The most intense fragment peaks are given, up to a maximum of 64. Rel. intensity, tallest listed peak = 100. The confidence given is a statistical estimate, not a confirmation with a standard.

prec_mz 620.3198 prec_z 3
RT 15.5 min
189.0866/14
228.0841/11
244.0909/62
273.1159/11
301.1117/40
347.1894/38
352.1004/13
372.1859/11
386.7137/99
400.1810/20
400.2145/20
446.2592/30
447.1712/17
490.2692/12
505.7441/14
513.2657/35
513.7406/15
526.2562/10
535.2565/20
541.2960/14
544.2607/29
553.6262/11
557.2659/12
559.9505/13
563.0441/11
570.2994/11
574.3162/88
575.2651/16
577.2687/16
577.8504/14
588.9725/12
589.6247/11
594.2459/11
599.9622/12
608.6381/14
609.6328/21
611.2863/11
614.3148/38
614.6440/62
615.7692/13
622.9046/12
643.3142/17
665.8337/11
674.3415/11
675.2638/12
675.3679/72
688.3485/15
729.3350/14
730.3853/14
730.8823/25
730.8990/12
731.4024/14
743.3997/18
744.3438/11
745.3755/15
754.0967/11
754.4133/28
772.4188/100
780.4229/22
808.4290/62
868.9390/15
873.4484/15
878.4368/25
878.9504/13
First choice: NEGVIKTEDTPTGAVAEK
Probability: 99%
Next best: none
Precursor mass error: +3.0 ppm; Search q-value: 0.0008; Source protein: Late embryogenesis abundant protein At3g53040-like (LOC101494467, A0A1S2Y0W2); Position in protein: 235-252; Species: Cicer arietinum; Measured neutral mass: 1857.938 Da; Cleavage: one end was not made by the enzyme; Residues the ladder does not order: N1-E2, K6-T10, G13-A14, A16-K18
Peaks accounted for: 772.4188 (y8) | 386.7137 (y8^2+) | 574.3162 (y6) | 675.3679 (y7) | 808.4290 (y16^2+) | 244.0909 (b2) | 614.6440 (parent-NH3^3+) | 301.1117 (b3) | 614.3148 (parent-H2O^3+) | 347.1894 (y3) | 513.2657 (b5) | 446.2592 (y4) | 544.2607 (b10^2+) | 754.4133 (y8-H2O) | 730.8823 (y14^2+ 13C) | 535.2565 (b10-H2O^2+) | 400.1810 (b4) | 643.3142 (b12^2+) | 447.1712 (internal-TEDT) | 730.3853 (y14^2+) | 273.1159 (a3) | 372.1859 (a4)

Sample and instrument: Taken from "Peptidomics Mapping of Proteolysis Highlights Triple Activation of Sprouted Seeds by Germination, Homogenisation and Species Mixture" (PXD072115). Instrument for these spectra: timsTOF Pro.